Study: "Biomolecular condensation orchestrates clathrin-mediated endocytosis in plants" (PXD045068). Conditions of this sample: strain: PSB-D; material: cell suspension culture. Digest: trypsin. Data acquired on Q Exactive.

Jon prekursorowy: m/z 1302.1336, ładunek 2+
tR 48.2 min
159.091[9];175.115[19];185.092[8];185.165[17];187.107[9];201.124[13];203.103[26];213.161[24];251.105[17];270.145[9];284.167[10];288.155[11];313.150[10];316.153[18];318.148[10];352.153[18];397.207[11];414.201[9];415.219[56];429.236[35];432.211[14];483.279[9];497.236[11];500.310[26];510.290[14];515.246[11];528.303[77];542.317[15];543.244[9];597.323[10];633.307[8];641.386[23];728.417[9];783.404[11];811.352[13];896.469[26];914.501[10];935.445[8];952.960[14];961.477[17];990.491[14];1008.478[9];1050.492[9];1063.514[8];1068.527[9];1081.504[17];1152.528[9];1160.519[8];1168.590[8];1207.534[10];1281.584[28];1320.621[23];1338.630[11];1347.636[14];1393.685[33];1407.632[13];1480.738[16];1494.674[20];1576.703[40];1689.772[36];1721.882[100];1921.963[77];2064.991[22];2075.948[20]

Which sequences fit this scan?
VLSDIISWLNDHSLQAEGSSVTTM 0.99

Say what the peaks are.
imm W 159.091
int(TT-H2O) 185.092
a2 185.165
int(SV) 187.107
int(LS) 201.124
int(TT) 203.103
b2 213.161
y2 251.105
int(SVT-H2O) 270.145
int(SVT) 288.155
y3 352.153
b4-H2O 397.207
b4 415.219
int(LSDI) 429.236
a5 500.310
b5-H2O 510.290
b5 528.303
b6 641.386
b7 728.417
y8 811.352
b8 914.501
b17-NH3++ 952.960
b17++ 961.477
b20-NH3++ 1068.527
y21++ 1152.528
y13 1347.636
b13 1480.738
y15 1576.703
y16 1689.772
b15 1721.882
b17 1921.963
y19 2075.948